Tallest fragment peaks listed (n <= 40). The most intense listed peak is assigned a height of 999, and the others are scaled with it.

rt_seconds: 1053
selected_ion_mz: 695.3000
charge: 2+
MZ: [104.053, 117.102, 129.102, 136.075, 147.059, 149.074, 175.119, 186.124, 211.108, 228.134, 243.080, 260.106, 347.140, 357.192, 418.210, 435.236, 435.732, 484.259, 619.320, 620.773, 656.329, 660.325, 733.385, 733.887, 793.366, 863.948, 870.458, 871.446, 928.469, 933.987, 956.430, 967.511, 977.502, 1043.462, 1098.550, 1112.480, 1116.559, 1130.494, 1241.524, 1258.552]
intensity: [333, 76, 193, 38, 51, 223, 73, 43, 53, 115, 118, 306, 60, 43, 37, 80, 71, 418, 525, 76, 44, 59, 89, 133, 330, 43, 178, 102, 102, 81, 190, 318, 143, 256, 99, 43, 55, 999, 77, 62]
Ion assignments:
m/z 104.053: imm M
m/z 136.075: imm Y
m/z 175.119: y1
m/z 243.080: b2-NH3
m/z 260.106: b2
m/z 347.140: b3
m/z 418.210: y3-NH3
m/z 435.236: y3
m/z 619.320: y5
m/z 620.773: y10-H2O^2+
m/z 793.366: y6
m/z 956.430: y7
m/z 1043.462: y8
m/z 1112.480: y9-H2O
m/z 1130.494: y9
m/z 1241.524: y10-NH3
m/z 1258.552: y10
Peptide call: MQSSYC[+71.0371]PSPYR
Confidence: 0.90
Mods: propionamide on C6; Calculated mass: 1388.5853 Da; Precursor error: +0.1 ppm; Intensity explained: 57%; Protein's organism: Akkermansia muciniphila; Measured neutral mass: 1388.585 Da

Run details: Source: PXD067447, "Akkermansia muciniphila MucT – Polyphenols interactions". Species: Akkermansia muciniphila ATCC BAA-835. The enzyme used for digestion was trypsin. Instrument: Orbitrap Exploris 480, HCD.